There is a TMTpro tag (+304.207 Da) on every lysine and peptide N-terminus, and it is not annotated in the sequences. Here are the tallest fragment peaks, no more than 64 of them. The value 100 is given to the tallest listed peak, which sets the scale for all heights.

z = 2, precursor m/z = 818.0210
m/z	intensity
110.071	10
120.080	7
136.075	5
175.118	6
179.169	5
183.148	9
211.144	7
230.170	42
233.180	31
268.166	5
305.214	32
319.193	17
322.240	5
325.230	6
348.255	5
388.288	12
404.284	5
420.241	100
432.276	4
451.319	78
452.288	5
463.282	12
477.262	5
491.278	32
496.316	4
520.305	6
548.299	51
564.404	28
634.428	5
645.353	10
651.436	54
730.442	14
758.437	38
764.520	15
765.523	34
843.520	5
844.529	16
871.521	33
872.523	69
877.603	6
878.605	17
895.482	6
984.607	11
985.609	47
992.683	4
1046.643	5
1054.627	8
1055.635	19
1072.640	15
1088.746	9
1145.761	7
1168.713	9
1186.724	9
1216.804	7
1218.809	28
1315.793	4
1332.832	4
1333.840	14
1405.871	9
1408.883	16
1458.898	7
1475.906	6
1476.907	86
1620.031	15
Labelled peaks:
451.319: y1
564.404: y2
651.436: y3
764.520: y4
877.603: y5
420.241: b1
491.278: b2
548.299: b3
645.353: b4
758.437: b5
871.521: b6
984.607: b7
463.282: a2
520.305: a3
730.442: a5
843.520: a6
268.166: int. GPL
305.214: intact tag
Suggested sequence: DAGPLLISLK
Assignment confidence: 99%
Mods: only the fixed ones; Theoretical neutral mass: 1634.0264 Da; Precursor mass error: +0.6 ppm; Bonds covered: 9 of 9; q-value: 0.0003; From protein: Coronin-1A (Coro1a, O89053); Protein positions: 384-393; Organism: Mus musculus

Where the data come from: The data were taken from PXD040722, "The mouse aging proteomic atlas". The sample is from Mus musculus. The sample: strain: C57BL/6J; genotype: wild type; mixed in run: ages 6, 15, 24 and 30 months. Proteolytic enzyme: trypsin. Instrument used: Orbitrap Fusion Lumos.